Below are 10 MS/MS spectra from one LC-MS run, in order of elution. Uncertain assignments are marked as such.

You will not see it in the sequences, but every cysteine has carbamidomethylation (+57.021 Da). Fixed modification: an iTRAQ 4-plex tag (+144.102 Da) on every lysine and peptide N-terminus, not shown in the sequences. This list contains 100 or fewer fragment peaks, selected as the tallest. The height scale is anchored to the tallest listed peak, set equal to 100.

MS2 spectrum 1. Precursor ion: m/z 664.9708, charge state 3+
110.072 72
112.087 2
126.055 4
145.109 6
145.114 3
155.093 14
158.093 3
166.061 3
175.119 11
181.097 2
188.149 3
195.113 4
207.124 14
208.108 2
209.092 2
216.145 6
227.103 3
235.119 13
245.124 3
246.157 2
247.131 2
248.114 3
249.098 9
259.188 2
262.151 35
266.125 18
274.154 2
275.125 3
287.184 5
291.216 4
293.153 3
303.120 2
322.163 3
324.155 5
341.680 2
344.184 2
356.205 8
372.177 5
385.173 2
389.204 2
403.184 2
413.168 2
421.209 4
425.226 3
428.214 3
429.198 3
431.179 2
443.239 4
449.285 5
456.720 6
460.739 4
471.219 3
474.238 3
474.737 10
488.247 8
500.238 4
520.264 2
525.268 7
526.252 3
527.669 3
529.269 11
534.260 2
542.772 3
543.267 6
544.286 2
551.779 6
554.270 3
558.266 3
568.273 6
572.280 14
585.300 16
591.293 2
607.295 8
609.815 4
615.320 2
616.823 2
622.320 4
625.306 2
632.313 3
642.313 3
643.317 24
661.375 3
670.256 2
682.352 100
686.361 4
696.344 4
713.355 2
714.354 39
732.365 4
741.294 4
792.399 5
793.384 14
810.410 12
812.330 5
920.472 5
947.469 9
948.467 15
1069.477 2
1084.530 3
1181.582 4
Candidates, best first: {"AAS(ph)SEAAPHHQPPPESR": "more likely than not, 80%", "AASS(ph)EAAPHHQPPPESR": "less likely, 15%"}
Positional isomers that this scan does not fully resolve.
Precursor neutral mass: 1991.891 Da
Fragment ions under the best match: immonium H (110.072); immonium R-NH3 (112.087); intact tag (145.109); y1-NH3 (158.093); y1 (175.119); a1 (188.149); internal PP (195.113); internal PH-CO (207.124); internal PE-H2O (209.092); b1 (216.145); internal PE (227.103); internal PH (235.119); y2-NH3 (245.124); internal HH-CO (247.131); a2 (259.188); y2 (262.151); internal HQ (266.125); internal HH (275.125); b2 (287.184); y5²⁺ (293.153); internal PPE (324.155); y6²⁺ (341.680); b3-H3PO4 (356.205); internal PHH (372.177); internal HHQ (403.184); internal PPPE (421.209); b4-H3PO4 (443.239); y4-NH3 (471.219); y8²⁺ (474.238); b9-H3PO4²⁺ (474.737); y4 (488.247); internal PHHQ (500.238); y9-NH3²⁺ (534.260); y9²⁺ (542.772); b10-H3PO4²⁺ (543.267); y5-NH3 (568.273); b5-H3PO4 (572.280); y5 (585.300); y10²⁺ (591.293); b11-H3PO4²⁺ (607.295); precursor-H3PO4³⁺ (632.313); b6-H3PO4 (643.317); b5 (670.256); y6 (682.352); b7-H3PO4 (714.354); b6 (741.294); y7-H2O (792.399); y7-NH3 (793.384); y7 (810.410); b7 (812.330); y8 (947.469); b9-H3PO4 (948.467); y9 (1084.530); y10 (1181.582)

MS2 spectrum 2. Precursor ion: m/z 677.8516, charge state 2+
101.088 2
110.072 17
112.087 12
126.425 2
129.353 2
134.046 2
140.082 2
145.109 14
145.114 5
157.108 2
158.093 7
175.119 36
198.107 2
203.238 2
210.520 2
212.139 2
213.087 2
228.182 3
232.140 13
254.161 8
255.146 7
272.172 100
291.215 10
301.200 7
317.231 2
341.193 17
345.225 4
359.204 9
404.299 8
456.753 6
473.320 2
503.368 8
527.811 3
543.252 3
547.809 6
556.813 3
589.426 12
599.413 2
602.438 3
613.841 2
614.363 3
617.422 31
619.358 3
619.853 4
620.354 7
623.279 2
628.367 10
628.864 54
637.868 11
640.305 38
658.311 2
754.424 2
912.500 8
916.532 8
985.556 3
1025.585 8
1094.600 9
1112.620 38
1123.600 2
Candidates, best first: {"SIKPSDS(ph)PR": "about even, 50%", "SLKPSDS(ph)PR": "about even, 50%"}
Mass alone cannot separate the I and L versions.
Precursor neutral mass: 1353.689 Da
Fragment ions under the best match: immonium R-NH3 (112.087); intact tag (145.109); y1-H2O (157.108); y1-NH3 (158.093); y1 (175.119); b1 (232.140); y2-H2O (254.161); y2-NH3 (255.146); y2 (272.172); a2 (317.231); y3-H3PO4 (341.193); b2 (345.225); y7-H3PO4²⁺ (456.753); y5-H3PO4 (543.252); a3 (589.426); b3-H2O (599.413); b3 (617.422); precursor-H3PO4²⁺ (628.864); y6-H3PO4 (640.305); y7-H3PO4 (912.500); b6 (916.532); b7-H3PO4 (985.556); y8-H3PO4 (1025.585)

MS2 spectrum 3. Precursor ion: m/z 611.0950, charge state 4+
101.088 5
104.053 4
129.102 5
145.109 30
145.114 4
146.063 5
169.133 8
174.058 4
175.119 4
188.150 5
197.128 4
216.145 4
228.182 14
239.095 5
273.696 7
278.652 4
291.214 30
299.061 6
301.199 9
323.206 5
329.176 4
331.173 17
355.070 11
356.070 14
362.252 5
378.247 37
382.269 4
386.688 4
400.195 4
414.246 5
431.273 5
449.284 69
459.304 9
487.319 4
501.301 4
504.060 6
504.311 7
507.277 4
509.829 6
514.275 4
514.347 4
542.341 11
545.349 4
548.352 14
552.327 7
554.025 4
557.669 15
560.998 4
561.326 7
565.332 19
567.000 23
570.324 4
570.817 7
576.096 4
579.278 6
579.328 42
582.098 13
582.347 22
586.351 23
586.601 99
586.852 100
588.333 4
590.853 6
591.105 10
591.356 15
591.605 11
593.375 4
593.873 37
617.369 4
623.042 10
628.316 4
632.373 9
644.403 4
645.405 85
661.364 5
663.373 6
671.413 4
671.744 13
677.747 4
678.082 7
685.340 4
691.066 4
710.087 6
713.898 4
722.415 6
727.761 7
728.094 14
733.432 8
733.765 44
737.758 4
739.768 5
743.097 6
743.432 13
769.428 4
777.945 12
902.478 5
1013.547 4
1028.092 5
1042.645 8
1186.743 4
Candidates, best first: {"ADS(ph)RESLKPATKPVASK": "highly likely, 95%"}
PTMs: phosphorylation on S3; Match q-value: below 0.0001; Precursor neutral mass: 2440.351 Da; Order taken from the database: S3-K8
Fragment ions: intact tag (145.109); internal PV-CO (169.133); a1 (188.150); internal PV (197.128); b1 (216.145); b4-H3PO4²⁺ (278.652); y1 (291.214); y5²⁺ (323.206); b2 (331.173); y2 (378.247); b6-H3PO4²⁺ (386.688); b3-H3PO4 (400.195); y3-H2O (431.273); y3 (449.284); y6²⁺ (459.304); y7²⁺ (509.829); internal KPAT (542.341); y8²⁺ (545.349); y4 (548.352); b8-H3PO4²⁺ (579.328); precursor-H3PO4⁴⁺ (586.601); precursor-H3PO4⁴⁺ iso1 (586.852); y9²⁺ (593.873); b8²⁺ (628.316); y5 (645.405); b10-H3PO4²⁺ (663.373); b5-H3PO4 (685.340); b11-H3PO4²⁺ (713.898); y9 (1186.743)

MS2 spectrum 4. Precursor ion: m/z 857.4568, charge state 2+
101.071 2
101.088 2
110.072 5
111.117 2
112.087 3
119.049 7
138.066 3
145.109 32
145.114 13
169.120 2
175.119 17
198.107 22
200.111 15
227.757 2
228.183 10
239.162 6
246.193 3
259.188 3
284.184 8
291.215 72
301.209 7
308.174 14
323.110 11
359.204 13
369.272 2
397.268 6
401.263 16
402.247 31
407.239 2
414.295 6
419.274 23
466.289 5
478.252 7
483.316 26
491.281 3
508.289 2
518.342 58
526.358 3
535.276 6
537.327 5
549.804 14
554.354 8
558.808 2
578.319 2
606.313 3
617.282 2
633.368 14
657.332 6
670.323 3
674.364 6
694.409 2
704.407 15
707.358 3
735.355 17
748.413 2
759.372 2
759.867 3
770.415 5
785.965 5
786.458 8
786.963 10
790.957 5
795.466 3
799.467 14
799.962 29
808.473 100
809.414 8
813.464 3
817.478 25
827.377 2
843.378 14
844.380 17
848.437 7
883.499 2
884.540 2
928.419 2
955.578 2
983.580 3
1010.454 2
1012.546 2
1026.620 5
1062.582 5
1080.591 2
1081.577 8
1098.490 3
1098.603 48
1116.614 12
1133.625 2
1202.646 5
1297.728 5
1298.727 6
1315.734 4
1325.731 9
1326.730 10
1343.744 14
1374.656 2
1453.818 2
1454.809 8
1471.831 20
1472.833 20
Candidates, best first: {"RLS(ph)AGTTVADVQK": "almost certain, 98%"}
PTMs: phosphorylation on S3; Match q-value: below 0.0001; Precursor neutral mass: 1712.899 Da; Order taken from the database: G5-V8
Fragment ions: immonium Q (101.071); immonium R-NH3 (112.087); intact tag (145.109); y1 (291.215); b1 (301.209); b2-NH3 (397.268); y2-H2O (401.263); b7-H3PO4²⁺ (407.239); b2 (414.295); y2 (419.274); b3-H3PO4 (483.316); y3 (518.342); b10-H3PO4²⁺ (549.804); b4-H3PO4 (554.354); y10-NH3²⁺ (558.808); y4 (633.368); y5 (704.407); y12²⁺ (707.358); precursor-H3PO4²⁺ (808.473); b7-H3PO4 (813.464); b9-H3PO4 (983.580); y9 (1062.582); b10-H3PO4 (1098.603); y10-NH3 (1116.614); y10 (1133.625); y11-H3PO4 (1202.646); y12-H3PO4 (1315.734); b12-H3PO4 (1325.731); b12-H3PO4 iso1 (1326.730)

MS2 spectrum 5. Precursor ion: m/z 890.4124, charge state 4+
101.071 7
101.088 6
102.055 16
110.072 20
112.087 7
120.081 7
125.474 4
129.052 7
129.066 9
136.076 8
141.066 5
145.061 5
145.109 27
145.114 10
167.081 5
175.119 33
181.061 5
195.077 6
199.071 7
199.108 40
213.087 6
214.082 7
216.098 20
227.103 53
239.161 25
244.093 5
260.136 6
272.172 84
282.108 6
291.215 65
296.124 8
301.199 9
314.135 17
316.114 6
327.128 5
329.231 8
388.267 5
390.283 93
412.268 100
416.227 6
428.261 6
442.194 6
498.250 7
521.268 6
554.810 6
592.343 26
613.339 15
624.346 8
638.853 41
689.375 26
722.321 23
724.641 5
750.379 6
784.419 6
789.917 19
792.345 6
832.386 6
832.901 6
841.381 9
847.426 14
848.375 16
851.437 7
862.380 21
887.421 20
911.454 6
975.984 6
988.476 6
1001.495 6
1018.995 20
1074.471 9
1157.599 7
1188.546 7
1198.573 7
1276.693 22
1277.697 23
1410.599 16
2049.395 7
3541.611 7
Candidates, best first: {"ALT(ph)PDSASSGANPESQEDAETPAKEDSDVK": "highly likely, 90%"}
PTMs: phosphorylation on T3; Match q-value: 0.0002; Precursor neutral mass: 3557.620 Da; Order taken from the database: A1-L2, T3-D5, S6-E14, S15-Q16, E17-E20, P22-A23, K24-D26, S27-D28
Fragment ions: immonium Q (101.071); immonium E (102.055); intact tag (145.109); internal SGA (216.098); y1 (291.215); internal PES-H2O (296.124); internal PES (314.135); internal EDA (316.114); b2 (329.231); y2 (390.283); b3-H3PO4 (412.268); internal PESQ (442.194); y7²⁺ (554.810); y4 (592.343); b5-H3PO4 (624.346); y9²⁺ (638.853); y10²⁺ (689.375); b5 (722.321); b7-H2O (862.380); y14²⁺ (911.454); y16²⁺ (1018.995); b12-H3PO4 (1198.573); y9 (1276.693); y9 iso1 (1277.697)

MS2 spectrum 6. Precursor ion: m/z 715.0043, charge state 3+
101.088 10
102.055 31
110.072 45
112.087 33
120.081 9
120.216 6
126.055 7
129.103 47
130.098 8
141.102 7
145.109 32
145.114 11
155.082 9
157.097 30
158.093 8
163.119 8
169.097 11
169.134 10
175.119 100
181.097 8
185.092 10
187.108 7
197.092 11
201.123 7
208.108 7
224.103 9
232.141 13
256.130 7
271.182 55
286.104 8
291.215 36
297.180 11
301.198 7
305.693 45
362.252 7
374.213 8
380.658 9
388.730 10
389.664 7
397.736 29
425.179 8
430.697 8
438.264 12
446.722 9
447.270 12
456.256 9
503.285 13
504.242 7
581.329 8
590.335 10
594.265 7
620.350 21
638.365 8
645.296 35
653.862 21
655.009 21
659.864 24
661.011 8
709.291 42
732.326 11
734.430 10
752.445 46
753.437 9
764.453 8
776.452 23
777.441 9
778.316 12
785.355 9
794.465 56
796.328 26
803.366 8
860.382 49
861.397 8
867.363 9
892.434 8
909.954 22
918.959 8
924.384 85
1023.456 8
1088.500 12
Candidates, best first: {"SM(ox)GTGDSAGVEVPSS(ph)PLRR": "highly likely, 85%", "SM(ox)GTGDSAGVEVPS(ph)SPLRR": "less likely, 15%"}
Positional isomers that this scan does not fully resolve.
PTMs: oxidation on M2 and phosphorylation on S15; Precursor neutral mass: 2141.991 Da; Order taken from the database: M2-G5, E11-V12, P13-S15, P16-R18
Fragment ions under the best match: immonium E (102.055); immonium R-NH3 (112.087); intact tag (145.109); y1-NH3 (158.093); y1 (175.119); b1 (232.141); y4²⁺ (271.182); y5-H3PO4²⁺ (305.693); y7-H3PO4²⁺ (397.736); y7²⁺ (446.722); y8-H3PO4²⁺ (447.270); b5 (594.265); b6-CH4SO (645.296); b6 (709.291); b7-CH4SO (732.326); b7-H2O (778.316); y7-H3PO4 (794.465); b7 (796.328); b8-CH4SO (803.366); b9-CH4SO (860.382); b8 (867.363); y7 (892.434); b9 (924.384); b10 (1023.456); b11-CH4SO (1088.500)

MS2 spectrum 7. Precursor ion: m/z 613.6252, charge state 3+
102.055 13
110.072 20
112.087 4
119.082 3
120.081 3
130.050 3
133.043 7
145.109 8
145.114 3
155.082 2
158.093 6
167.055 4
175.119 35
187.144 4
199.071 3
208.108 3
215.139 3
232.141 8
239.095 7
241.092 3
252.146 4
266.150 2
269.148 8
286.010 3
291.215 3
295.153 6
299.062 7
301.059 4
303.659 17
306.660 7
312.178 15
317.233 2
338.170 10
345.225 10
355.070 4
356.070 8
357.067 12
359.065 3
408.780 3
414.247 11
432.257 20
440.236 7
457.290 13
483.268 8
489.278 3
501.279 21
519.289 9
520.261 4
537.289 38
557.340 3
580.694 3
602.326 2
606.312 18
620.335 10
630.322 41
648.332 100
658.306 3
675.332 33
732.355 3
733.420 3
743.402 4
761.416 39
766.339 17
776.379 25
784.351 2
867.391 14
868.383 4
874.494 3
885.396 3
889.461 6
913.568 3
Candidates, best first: {"SLSSELLTCS(ph)PQHR": "almost certain, 99%"}
PTMs: phosphorylation on S10; Precursor neutral mass: 1837.854 Da; Order taken from the database: T8-S10
Fragment ions: immonium E (102.055); immonium H (110.072); immonium R-NH3 (112.087); immonium C(cam) (133.043); intact tag (145.109); y1-NH3 (158.093); y1 (175.119); internal LT-CO (187.144); internal LT (215.139); b1 (232.141); y4²⁺ (269.148); y2-NH3 (295.153); y5-H3PO4²⁺ (303.659); y2 (312.178); a2 (317.233); b2 (345.225); b3-H2O (414.247); b3 (432.257); y3 (440.236); b4-H2O (501.279); b4 (519.289); y4-NH3 (520.261); y4 (537.289); y5-H3PO4 (606.312); a5 (620.335); b5-H2O (630.322); b5 (648.332); a6 (733.420); b6-H2O (743.402); b6 (761.416); y6-H3PO4 (766.339); y7-H3PO4 (867.391); b7 (874.494)

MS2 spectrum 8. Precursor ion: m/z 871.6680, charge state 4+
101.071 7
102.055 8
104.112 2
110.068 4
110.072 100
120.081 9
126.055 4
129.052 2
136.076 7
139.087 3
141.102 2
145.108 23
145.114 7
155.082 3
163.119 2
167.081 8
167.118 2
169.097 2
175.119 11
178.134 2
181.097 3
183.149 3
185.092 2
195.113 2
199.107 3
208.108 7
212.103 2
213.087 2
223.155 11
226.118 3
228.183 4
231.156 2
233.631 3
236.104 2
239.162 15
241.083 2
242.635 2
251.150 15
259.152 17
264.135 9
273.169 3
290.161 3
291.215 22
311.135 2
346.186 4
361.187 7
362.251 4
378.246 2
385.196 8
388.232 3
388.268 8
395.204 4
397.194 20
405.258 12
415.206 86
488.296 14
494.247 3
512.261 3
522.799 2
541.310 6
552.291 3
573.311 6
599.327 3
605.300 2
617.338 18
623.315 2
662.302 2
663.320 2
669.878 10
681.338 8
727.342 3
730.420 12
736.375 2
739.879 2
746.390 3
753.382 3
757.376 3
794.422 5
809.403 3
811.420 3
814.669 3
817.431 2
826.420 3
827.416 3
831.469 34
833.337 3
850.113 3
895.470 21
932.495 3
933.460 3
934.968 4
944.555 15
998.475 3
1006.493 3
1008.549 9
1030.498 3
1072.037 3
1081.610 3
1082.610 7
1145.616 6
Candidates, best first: {"NSS(ph)PPPS(ph)PNKNNNAVDSGIHLTIEM(ox)NK": "about even, 60%", "NSS(ph)PPPSPNKNNNAVDS(ph)GIHLTIEM(ox)NK": "less likely, 25%"}
Positional isomers that this scan does not fully resolve.
Precursor neutral mass: 3482.643 Da
Fragment ions under the best match: immonium E (102.055); immonium H (110.072); intact tag (145.108); internal PP-CO (167.118); internal PP (195.113); internal PN (212.103); internal IH-CO (223.155); a1 (231.156); internal IH (251.150); b1 (259.152); y1 (291.215); b2 (346.186); y2-NH3 (388.232); internal SGIH (395.204); y2 (405.258); b3-H3PO4 (415.206); y3-CH4SO (488.296); b4-H3PO4 (512.261); y8-CH4SO²⁺ (541.310); y3 (552.291); y8²⁺ (573.311); y4-CH4SO (617.338); y4-H2O (663.320); y4 (681.338); y5-CH4SO (730.420); y5 (794.422); y6-CH4SO (831.469); y6 (895.470); y7-CH4SO (944.555); y7 (1008.549); y8-CH4SO (1081.610); y8 (1145.616)

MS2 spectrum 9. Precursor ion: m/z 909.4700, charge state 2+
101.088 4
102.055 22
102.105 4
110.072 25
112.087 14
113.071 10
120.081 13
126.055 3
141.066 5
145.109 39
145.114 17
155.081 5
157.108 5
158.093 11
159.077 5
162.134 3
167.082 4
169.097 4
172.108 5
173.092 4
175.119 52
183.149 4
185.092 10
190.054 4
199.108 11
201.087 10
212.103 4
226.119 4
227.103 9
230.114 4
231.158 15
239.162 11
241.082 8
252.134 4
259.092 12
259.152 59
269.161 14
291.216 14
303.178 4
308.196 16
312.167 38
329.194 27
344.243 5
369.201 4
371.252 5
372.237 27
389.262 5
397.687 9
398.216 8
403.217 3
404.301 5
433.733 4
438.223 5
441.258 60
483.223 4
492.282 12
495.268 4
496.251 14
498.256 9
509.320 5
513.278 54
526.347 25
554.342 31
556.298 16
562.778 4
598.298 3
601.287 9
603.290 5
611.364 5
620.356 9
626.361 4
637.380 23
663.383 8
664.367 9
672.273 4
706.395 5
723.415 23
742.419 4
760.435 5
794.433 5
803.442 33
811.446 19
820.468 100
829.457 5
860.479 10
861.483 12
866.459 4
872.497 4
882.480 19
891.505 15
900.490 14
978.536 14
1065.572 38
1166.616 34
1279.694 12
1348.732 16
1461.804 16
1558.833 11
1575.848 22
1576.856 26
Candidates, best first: {"NLS(ph)LTSSAPPLPSPGR": "almost certain, 99%"}
PTMs: phosphorylation on S3; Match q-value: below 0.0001; Precursor neutral mass: 1816.925 Da; Order taken from the database: P12-S13, P14-G15
Fragment ions: immonium R-NH3 (112.087); internal SA-H2O (141.066); intact tag (145.109); internal PG (155.081); y1-H2O (157.108); y1-NH3 (158.093); internal SA (159.077); internal PS-H2O (167.082); internal AP (169.097); y1 (175.119); internal PS (185.092); a1 (231.158); b1 (259.152); internal PPL (308.196); y3-NH3 (312.167); y3 (329.194); a2 (344.243); b2 (372.237); y4-H2O (398.216); b3-H3PO4 (441.258); internal PPLPS (492.282); y5-H2O (495.268); y5-NH3 (496.251); y5 (513.278); b4-H3PO4 (554.342); y6 (626.361); y7-NH3 (706.395); y7 (723.415); b6-H3PO4 (742.419); y8-NH3 (803.442); y8 (820.468); b7-H3PO4 (829.457); precursor-H3PO4²⁺ (860.479); y9 (891.505); b8-H3PO4 (900.490); y10 (978.536); y11 (1065.572); y12 (1166.616); y13 (1279.694); y14-H3PO4 (1348.732); y15-H3PO4 (1461.804)

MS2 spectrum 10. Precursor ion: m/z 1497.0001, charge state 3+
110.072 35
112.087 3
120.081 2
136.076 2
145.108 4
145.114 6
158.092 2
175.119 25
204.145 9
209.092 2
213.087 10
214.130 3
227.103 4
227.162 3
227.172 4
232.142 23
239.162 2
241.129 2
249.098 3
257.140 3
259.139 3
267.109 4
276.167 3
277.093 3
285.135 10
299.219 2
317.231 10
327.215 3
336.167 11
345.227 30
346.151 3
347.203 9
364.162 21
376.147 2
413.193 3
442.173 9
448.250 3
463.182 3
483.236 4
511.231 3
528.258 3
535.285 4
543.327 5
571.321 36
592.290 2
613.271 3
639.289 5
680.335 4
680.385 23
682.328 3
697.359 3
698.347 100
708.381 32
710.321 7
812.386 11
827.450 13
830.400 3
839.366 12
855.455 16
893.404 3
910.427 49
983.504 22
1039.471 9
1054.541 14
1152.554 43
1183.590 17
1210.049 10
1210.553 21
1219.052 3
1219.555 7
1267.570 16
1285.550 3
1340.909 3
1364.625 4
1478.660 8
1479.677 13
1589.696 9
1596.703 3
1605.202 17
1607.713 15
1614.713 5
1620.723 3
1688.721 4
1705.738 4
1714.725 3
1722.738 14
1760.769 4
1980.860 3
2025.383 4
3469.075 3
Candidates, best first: {"SLPEHFQAEPYGLEDDTRS(ph)LAADDEGGPDLEPDYSTATR": "about even, 60%", "SLPEHFQAEPYGLEDDT(ph)RSLAADDEGGPDLEPDYSTATR": "less likely, 35%"}
Positional isomers that this scan does not fully resolve.
Precursor neutral mass: 4487.978 Da
Fragment ions under the best match: immonium H (110.072); immonium R-NH3 (112.087); immonium F (120.081); immonium Y (136.076); intact tag (145.108); y1-NH3 (158.092); y1 (175.119); a1 (204.145); internal PE-H2O (209.092); internal PD (213.087); internal PE (227.103); b1 (232.142); internal EH-H2O (249.098); internal HF-CO (257.140); y2-NH3 (259.139); internal EH (267.109); y2 (276.167); internal HF (285.135); a2 (317.231); b2-H2O (327.215); b2 (345.227); internal PEH-H2O (346.151); y3 (347.203); internal PEH (364.162); internal PDY (376.147); internal HFQ (413.193); y4 (448.250); internal PDYS (463.182); y9-H2O²⁺ (511.231); y5 (535.285); a4 (543.327); b4 (571.321); b9²⁺ (592.290); internal PEHFQ (639.289); y6-H2O (680.335); a5 (680.385); y6 (698.347); b5 (708.381); internal PEHFQA (710.321); a6 (827.450); b6 (855.455); y8-NH3 (893.404); y8 (910.427); b7 (983.504); y9 (1039.471); b8 (1054.541); y10 (1152.554); b9 (1183.590); y23-H3PO4²⁺ (1210.049); y23-H3PO4²⁺ iso1 (1210.553); y11 (1267.570); y12 (1364.625); y14 (1478.660); y15-H2O (1589.696); y29²⁺ (1605.202); y15 (1607.713); y16-NH3 (1705.738); y16 (1722.738)

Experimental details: Species: Mus musculus. Conditions of this sample: material: primary astrocytes; extract: singly phosphorylated peptides; fraction: 2. Digestion of the proteins employed trypsin. Spectra from Q Exactive.